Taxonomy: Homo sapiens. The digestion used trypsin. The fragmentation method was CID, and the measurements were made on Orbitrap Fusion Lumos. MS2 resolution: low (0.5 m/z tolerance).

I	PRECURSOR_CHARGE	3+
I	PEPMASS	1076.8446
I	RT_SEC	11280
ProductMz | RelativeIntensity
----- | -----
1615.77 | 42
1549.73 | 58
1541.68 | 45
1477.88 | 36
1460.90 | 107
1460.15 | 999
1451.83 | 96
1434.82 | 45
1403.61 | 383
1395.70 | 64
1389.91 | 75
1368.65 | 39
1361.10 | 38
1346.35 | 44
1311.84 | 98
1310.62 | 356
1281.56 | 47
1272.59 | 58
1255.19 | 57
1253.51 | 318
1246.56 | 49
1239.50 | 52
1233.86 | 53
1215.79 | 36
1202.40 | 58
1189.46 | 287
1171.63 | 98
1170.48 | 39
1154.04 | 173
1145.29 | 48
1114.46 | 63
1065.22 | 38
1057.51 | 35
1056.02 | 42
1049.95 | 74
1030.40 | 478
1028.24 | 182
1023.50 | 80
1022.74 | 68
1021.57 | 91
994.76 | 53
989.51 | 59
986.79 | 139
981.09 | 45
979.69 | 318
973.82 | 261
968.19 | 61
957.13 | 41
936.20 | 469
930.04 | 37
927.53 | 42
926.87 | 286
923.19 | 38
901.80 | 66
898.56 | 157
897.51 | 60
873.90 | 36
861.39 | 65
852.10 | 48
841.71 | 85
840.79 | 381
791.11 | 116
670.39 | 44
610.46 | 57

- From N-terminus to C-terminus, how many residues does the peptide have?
  24 residues in total.

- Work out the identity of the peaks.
  610.46 is y4, 1170.48 is y9, 1549.73 is y12 +DYT, 791.11 is b11^2+, 840.79 is b12^2+ +V, 979.69 is b14^2+ +DY, 1030.40 is b15^2+ +T, 1154.04 is b17^2+ +SC(cam), 1189.46 is b18^2+ +A, 1253.51 is b19^2+ +Q, 1310.62 is b20^2+ +N, 1403.61 is b21^2+ +W, 1460.15 is b22^2+ +I

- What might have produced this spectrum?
  (tmt)-EIGLWFHPEELVDYTSC(cam)AQNWIYE
Reliability: 99%

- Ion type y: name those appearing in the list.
  y4, y9 and y12.

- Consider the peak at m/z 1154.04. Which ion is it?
  The signal at m/z 1154.04 is annotated b17^2+: the first 17 residues (EIGLWFHPEELVDYTSC), charge 2+.

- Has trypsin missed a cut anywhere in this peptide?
  No missed sites.

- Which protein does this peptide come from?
  Nucleoside diphosphate kinase A (NME1, P15531), residues 129 to 152.